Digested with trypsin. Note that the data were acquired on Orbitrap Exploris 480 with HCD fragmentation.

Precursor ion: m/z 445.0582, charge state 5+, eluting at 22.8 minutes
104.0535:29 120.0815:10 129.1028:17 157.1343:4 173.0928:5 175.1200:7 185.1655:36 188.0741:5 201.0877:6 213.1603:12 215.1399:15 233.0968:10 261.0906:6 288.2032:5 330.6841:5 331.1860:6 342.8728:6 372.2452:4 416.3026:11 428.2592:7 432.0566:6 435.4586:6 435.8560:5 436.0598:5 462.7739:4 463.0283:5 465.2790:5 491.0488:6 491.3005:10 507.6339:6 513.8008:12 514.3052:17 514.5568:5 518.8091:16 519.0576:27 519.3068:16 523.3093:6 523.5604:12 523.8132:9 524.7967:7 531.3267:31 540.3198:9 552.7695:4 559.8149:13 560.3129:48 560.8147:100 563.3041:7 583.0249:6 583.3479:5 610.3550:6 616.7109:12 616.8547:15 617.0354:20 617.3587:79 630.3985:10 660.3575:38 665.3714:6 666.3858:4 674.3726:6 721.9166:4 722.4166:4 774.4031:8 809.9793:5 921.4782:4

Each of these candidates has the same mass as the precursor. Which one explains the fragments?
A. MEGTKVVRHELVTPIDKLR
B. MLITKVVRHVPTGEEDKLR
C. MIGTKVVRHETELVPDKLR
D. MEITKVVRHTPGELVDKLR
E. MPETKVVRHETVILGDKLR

D
The b and y ions that match come to 5 for A, 6 for B, 4 for C, 14 for D and 4 for E.

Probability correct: 99%
Annotation:
* 104.0535 = immonium M
* 175.1200 = y1
* 233.0968 = a2
* 261.0906 = b2
* 288.2032 = y2
* 342.8728 = y9^3
* 372.2452 = y6^2
* 416.3026 = y3
* 428.2592 = y7-17^2
* 465.2790 = y8^2
* 513.8008 = y9^2
* 514.3052 = y4-17
* 531.3267 = y4
* 540.3198 = y14^3
* 583.0249 = y15^3
* 616.7109 = y16^3
* 630.3985 = y5
* 809.9793 = y14^2